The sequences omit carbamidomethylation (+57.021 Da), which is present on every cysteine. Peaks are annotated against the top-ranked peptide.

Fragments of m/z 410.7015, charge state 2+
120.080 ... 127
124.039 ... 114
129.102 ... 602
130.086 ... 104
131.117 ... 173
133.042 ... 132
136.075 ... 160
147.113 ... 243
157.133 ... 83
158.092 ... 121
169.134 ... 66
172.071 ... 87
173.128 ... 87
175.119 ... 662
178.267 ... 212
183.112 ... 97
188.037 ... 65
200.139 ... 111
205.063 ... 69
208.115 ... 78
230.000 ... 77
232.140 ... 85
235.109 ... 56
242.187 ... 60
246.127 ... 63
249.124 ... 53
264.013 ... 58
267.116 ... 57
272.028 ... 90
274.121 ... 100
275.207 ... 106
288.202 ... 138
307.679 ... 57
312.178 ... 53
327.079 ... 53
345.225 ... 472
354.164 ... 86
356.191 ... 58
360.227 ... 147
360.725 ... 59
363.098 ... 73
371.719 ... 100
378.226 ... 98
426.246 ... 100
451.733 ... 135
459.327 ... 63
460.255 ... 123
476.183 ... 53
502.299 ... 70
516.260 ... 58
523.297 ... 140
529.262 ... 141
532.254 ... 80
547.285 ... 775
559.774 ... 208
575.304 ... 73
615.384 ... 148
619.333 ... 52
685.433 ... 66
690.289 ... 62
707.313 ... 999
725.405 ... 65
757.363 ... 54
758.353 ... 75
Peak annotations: 175.119: y1, 232.140: y2, 345.225: y3, 460.255: y4, 547.285: y5, 707.313: y6, 354.164: y6++, 274.121: b2, 476.183: b4, 158.092: y1-NH3, 690.289: y6-NH3, 246.127: a2, 363.098: int. CSD, 133.042: imm(C(cam))
Sequence: ICSDIGR, very high
PTMs: only the fixed ones; Formula: C32H57N11O12S; Error: -3.0 ppm; Intensity explained: 42%; Cleavages seen: 6 of 6; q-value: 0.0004; Measured neutral mass: 819.388 Da

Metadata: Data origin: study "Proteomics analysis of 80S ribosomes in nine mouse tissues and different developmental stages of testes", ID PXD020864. In terms of species, the sample is from Mus musculus. The sample: material: testis; time: 4 weeks postnatal; extract: 80S ribosome (monosome) proteins. The digest was prepared with trypsin. Fragmentation by HCD; spectra measured on Orbitrap Fusion Lumos.